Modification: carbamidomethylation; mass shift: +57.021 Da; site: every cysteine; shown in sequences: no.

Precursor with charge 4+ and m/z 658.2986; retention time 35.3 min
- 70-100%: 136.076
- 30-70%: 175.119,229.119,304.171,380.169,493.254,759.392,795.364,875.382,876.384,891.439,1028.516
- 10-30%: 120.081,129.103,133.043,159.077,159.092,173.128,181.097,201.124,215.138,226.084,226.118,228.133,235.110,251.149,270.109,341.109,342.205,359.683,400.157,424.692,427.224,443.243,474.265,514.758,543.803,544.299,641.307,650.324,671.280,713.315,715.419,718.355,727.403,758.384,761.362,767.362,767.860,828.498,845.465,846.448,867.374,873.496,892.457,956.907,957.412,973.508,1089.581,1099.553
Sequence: NQHIPQYCGSCWAHGTTSALADR, probability 0.99
Elemental formula: C110H164N36O36S2
Calculated monoisotopic mass: 2629.1550 Da
Matched intensity: 45%
Precursor neutral mass: 2629.165 Da
Residues the ladder does not order: N1-H3, P5-Q6, G9-W12, H14-A19, A21-D22
Ions assigned: {"y1": 175.12, "y3 2+": 181.10, "y4": 474.27, "y10": 1028.52, "y10 2+": 514.76, "y11": 1099.55, "y15 2+": 795.36, "y16 2+": 875.38, "y17 2+": 956.91, "y19 3+": 713.32, "b3": 380.17, "b4": 493.25, "b6": 718.36, "b6 2+": 359.68, "b2-NH3": 226.08, "int GT": 159.08, "int PQ": 226.12, "int HI": 251.15, "imm(C(cam))": 133.04, "imm(Y)": 136.08, "imm(W)": 159.09, "y17 2+ 13C": 957.41}

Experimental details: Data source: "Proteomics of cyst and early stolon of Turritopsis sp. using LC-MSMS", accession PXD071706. Experimental condition: organism: Turritopsis sp; material: cyst; treatment: mechanical injury. Digested with trypsin. MS/MS on LTQ Orbitrap, fragmentation by HCD.